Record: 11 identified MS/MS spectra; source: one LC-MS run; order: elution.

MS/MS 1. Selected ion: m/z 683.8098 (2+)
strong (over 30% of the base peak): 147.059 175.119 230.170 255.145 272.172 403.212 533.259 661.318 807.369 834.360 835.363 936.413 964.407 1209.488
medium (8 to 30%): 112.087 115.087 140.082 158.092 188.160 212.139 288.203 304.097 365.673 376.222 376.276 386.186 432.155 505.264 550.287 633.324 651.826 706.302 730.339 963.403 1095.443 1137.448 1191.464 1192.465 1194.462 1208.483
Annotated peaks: 112.087 immonium R-NH3, 158.092 y1-NH3, 175.119 y1, 230.170 intact tag, 255.145 y2-NH3, 272.172 y2, 304.097 int C[+71.0371]E, 376.222 a1, 386.186 y3-NH3, 403.212 y3, 432.155 int EQC[+71.0371], 505.264 a2, 533.259 b2, 633.324 a3, 661.318 b3, 706.302 y5, 807.369 a4, 834.360 y6, 835.363 b4, 936.413 a5, 963.403 y7, 964.407 b5, 1095.443 b6
Proposed sequence: [+229.1629]-C[+71.0371]EQC[+71.0371]EMPR (90%)
Observed mass: 1365.605 Da

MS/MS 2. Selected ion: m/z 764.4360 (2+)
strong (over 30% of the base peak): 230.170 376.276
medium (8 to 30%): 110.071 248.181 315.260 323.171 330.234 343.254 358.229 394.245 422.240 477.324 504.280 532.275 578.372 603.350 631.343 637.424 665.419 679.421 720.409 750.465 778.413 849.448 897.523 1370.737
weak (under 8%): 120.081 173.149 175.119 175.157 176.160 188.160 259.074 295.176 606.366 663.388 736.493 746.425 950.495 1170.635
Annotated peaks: 120.081 immonium F, 230.170 intact tag, 330.234 a1, 358.229 b1, 376.276 y1, 477.324 y2, 504.280 a2, 532.275 b2, 578.372 y3, 603.350 a3, 631.343 b3, 679.421 y4, 778.413 b4, 849.448 b5, 897.523 y6, 950.495 b6, 1170.635 y8
Proposed sequence: [+229.1629]-QC[+71.0371]VFATTTK[+229.1629] (90%)
Observed mass: 1526.857 Da

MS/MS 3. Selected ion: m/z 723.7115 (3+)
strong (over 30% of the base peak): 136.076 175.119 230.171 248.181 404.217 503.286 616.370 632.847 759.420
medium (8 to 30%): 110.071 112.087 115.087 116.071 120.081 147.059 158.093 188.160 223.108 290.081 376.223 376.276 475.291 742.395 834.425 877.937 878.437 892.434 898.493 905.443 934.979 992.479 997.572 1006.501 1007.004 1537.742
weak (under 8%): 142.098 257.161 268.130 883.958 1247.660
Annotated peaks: 112.087 immonium R-NH3, 136.076 immonium Y, 158.093 y1-NH3, 175.119 y1, 230.171 intact tag, 257.161 y2-NH3, 290.081 int C[+71.0371]D, 376.223 a1, 404.217 b1, 475.291 a2, 503.286 b2, 616.370 b3, 632.847 y10++, 742.395 y6-NH3, 759.420 y6, 898.493 y7-NH3, 905.443 b5, 992.479 b6, 997.572 y8-NH3, 1247.660 y10-NH3
Proposed sequence: [+229.1629]-C[+71.0371]VIC[+71.0371]DSYVRPC[+71.0371]TLVR (90%)
Observed mass: 2168.113 Da

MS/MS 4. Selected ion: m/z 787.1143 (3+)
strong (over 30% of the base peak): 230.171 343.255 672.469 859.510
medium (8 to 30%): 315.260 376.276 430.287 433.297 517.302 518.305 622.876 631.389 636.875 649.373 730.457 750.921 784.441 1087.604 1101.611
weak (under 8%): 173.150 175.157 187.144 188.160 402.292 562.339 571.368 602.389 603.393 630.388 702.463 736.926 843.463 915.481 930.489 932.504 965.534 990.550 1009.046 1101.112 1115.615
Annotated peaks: 230.171 intact tag, 315.260 a1, 343.255 b1, 376.276 y1, 402.292 a2, 430.287 b2, 433.297 y2, 562.339 y3, 636.875 b8++, 649.373 y4, 750.921 b10++, 784.441 b6, 843.463 int PAGEMK[+229.1629], 859.510 y6, 915.481 b7, 965.534 y14++, 990.550 y7, 1009.046 y15++, 1087.604 y8
Proposed sequence: [+229.1629]-LSPAGEMK[+229.1629]PMPLSEGK[+229.1629] (99%)
Elemental formula: C96[13C]12H182N21[15N]3O29S2; Calculated monoisotopic mass: 2358.3260 Da; Error: -2.1 ppm; Observed mass: 2358.321 Da; Residues whose order the peaks leave open: P3-E6, P11-L12

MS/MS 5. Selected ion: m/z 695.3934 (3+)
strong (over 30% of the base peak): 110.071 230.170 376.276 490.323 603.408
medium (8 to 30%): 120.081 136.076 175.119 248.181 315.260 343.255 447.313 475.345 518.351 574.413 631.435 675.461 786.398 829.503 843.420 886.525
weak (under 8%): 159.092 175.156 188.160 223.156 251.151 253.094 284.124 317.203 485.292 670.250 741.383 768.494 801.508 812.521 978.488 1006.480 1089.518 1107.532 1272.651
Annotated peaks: 110.071 immonium H, 120.081 immonium F, 230.170 intact tag, 253.094 int DH, 284.124 int PEG, 315.260 a1, 343.255 b1, 376.276 y1, 475.345 y2, 490.323 b2, 574.413 y3, 603.408 b3, 670.250 int PEGPC[+71.0371]D, 675.461 y4, 741.383 y11++, 801.508 a5, 812.521 y5, 829.503 b5, 886.525 b6, 1272.651 b9
Proposed sequence: [+229.1629]-LFLPEGPC[+71.0371]DHTVVK[+229.1629] (90%)
Observed mass: 2083.158 Da

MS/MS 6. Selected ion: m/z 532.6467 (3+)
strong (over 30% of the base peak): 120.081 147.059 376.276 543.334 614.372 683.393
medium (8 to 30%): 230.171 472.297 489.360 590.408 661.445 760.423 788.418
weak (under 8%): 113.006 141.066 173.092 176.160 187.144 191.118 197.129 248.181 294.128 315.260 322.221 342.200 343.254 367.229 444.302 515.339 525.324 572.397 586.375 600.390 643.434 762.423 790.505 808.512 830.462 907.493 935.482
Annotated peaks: 120.081 immonium F, 173.092 int AT, 230.171 intact tag, 315.260 a1, 322.221 y4-H2O++, 343.254 b1, 376.276 y1, 444.302 a2, 472.297 b2, 489.360 y2, 515.339 a3, 525.324 b3-H2O, 543.334 b3, 572.397 y3-H2O, 586.375 a4, 590.408 y3, 614.372 b4, 643.434 y4-H2O, 661.445 y4, 760.423 a5, 788.418 b5, 790.505 y5-H2O, 808.512 y5, 907.493 a6, 935.482 b6
Proposed sequence: [+229.1629]-IEAAC[+71.0371]FATIK[+229.1629] (90%)
Observed mass: 1594.918 Da

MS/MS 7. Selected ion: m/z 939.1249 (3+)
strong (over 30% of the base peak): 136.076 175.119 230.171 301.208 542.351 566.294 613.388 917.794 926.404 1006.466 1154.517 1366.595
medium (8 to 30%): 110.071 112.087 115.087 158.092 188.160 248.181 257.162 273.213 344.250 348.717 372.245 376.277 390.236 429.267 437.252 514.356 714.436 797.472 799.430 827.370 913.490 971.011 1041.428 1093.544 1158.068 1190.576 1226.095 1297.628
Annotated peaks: 112.087 immonium R-NH3, 136.076 immonium Y, 158.092 y1-NH3, 175.119 y1, 230.171 intact tag, 257.162 y2-NH3, 273.213 a1, 301.208 b1, 344.250 a2, 372.245 b2, 429.267 b3, 437.252 y3, 514.356 a4, 542.351 b4, 566.294 y4, 613.388 b5, 714.436 b6, 797.472 b7-CH4SO, 827.370 y13++, 917.794 parent-CH4SO+++, 926.404 y7, 1041.428 y8, 1154.517 y9, 1366.595 y11
Proposed sequence: [+229.1629]-AAGLATM[+15.9949]ISTMRPDIDNMDEYVR (85%) / [+229.1629]-AAGLATMISTM[+15.9949]RPDIDNMDEYVR (15%)
The doubt is over which residue is modified.
Elemental formula: C115[13C]4H196N31[15N]O40S3; Calculated monoisotopic mass: 2814.3553 Da; Error: -0.9 ppm; Observed mass: 2814.353 Da; Residues whose order the peaks leave open: M7-T10, M11-R12, P13-D14, N17-D19, Y21-V22

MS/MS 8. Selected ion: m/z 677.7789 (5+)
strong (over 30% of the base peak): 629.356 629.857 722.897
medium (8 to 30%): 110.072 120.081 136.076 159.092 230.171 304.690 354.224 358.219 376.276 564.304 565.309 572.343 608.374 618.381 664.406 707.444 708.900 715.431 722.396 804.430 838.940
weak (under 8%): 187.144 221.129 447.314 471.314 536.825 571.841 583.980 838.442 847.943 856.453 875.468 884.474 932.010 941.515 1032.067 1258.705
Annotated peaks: 110.072 immonium H, 120.081 immonium F, 230.171 intact tag, 304.690 b3++, 354.224 b4++, 358.219 y5++, 376.276 y1, 447.314 y2, 471.314 b2, 608.374 b3, 618.381 y4, 707.444 b4, 715.431 y5, 875.468 b14-H2O++, 884.474 b14++, 932.010 b15-H2O++, 1032.067 b17-H2O++
Proposed sequence: [+229.1629]-LQHVPGTQPHLDQSIVTITFEVPGNAK[+229.1629] (90%)
Elemental formula: C147[13C]8H248N38[15N]2O44; Calculated monoisotopic mass: 3383.8607 Da; Error: -0.8 ppm; Observed mass: 3383.858 Da; Residues whose order the peaks leave open: L1-Q2, P5-S14, I15-V22, G24-N25

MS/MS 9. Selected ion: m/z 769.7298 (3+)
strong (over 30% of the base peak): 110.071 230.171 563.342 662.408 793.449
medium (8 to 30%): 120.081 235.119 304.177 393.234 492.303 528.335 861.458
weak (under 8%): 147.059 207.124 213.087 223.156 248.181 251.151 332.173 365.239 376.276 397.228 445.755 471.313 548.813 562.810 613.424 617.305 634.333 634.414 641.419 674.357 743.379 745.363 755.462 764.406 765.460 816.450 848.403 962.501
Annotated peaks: 120.081 immonium F, 230.171 intact tag, 471.313 b2, 528.335 b3, 613.424 a4, 641.419 b4, 755.462 b5, 764.406 y7, 861.458 y8, 962.501 y9
Proposed sequence: [+229.1629]-LQGINC[+71.0371]GPDFTPSFANLGR (90%)
Observed mass: 2306.168 Da

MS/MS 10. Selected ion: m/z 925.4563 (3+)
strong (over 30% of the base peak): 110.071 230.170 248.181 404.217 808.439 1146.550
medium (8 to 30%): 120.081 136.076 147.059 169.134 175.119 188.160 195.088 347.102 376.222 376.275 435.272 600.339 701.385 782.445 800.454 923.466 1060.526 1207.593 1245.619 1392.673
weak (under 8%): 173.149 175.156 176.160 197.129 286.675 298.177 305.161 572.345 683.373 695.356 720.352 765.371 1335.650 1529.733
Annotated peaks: 110.071 immonium H, 120.081 immonium F, 169.134 int PV-CO, 175.119 y1, 195.088 int HG, 197.129 int PV, 230.170 intact tag, 298.177 int PVT, 305.161 y2-NH3, 347.102 int C[+71.0371]GD, 376.222 a1, 404.217 b1, 435.272 y3, 572.345 a3, 600.339 b3, 683.373 b4-H2O, 695.356 y5, 701.385 b4, 720.352 b11++, 765.371 y12++, 782.445 b5-H2O, 800.454 b5, 808.439 y6, 923.466 y7, 1060.526 y8, 1146.550 b8, 1207.593 y9, 1245.619 b9, 1335.650 y10, 1392.673 y11, 1529.733 y12
Proposed sequence: [+229.1629]-C[+71.0371]PVTVC[+71.0371]GDVHGQFHDLMELFR (90%)
Observed mass: 2773.347 Da

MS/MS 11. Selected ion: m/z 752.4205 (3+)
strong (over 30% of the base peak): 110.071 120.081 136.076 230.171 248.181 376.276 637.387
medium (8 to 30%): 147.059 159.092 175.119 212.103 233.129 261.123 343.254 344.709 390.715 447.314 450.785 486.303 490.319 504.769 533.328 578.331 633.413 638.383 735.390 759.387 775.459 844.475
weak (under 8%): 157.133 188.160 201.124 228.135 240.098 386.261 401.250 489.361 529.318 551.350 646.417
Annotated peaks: 120.081 immonium F, 136.076 immonium Y, 230.171 intact tag, 376.276 y1, 386.261 b2, 533.328 b3, 578.331 y3, 646.417 b4, 775.459 b5
Proposed sequence: [+229.1629]-GVFLEC[+71.0371]LEPYILSDK[+229.1629] (90%)
Observed mass: 2254.240 Da

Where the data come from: The material is from Homo sapiens. The study asks how homozygous knockout of HBB in the human erythroid progenitor cell line HUDEP2 leads to up-regulation of HBG1/2 (fetal globin). Wild-type and HBB-knockout cells (three biological replicates each) were compared by ATAC-seq, RNA-seq, TMT-labelled proteomics and TiO2-enriched phosphoproteomics. Sample details: strain: HUDEP2; material: cells; mixed conditions: wild type and HBB knockout. The digestion used trypsin. Instrument = LTQ Orbitrap; fragmentation = HCD.